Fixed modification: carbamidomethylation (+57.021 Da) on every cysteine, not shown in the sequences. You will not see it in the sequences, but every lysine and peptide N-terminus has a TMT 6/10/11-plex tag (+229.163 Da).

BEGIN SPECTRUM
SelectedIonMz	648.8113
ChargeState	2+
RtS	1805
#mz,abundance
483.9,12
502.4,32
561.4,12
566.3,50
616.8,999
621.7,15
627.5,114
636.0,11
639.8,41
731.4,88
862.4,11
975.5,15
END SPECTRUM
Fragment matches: 566.3 = y4 | 731.4 = b5 | 862.4 = b6 +M | 975.5 = b7 +L | 639.8 = precursor-H2O++
Likeliest peptide: GEAEDMLM[Oxidation]R
Confidence: firm
Lower-ranked matches: none found
PTMs: oxidation on M8; Molecular formula: C49[13C]4H90N13[15N]O19S2; Calculated monoisotopic mass: 1295.6053 Da; Mass error: +2.1 ppm; Matched intensity: 15%; Bonds covered: 3 of 8; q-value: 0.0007; Organism: Homo sapiens; Residues the ladder does not order: G1-D5, M8-R9

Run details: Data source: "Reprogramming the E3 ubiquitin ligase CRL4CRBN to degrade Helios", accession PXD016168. Organism: Homo sapiens. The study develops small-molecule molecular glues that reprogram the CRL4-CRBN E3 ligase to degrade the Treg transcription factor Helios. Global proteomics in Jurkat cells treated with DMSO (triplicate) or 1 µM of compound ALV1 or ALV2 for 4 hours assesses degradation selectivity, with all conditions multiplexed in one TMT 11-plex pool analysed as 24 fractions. Sample details: run type: fraction series; strain: Jurkat; material: cells; health: T-cell acute lymphoblastic leukemia cell line; time: 4 hours; tmt channels: vehicle (DMSO) x3, ALV1 1 µM, ALV2 1 µM; fraction: 4. The digest was prepared with trypsin. Mass spectrometer Orbitrap Fusion Lumos, fragmentation CID. Fragments were measured at unit resolution, so match them within 0.5 m/z.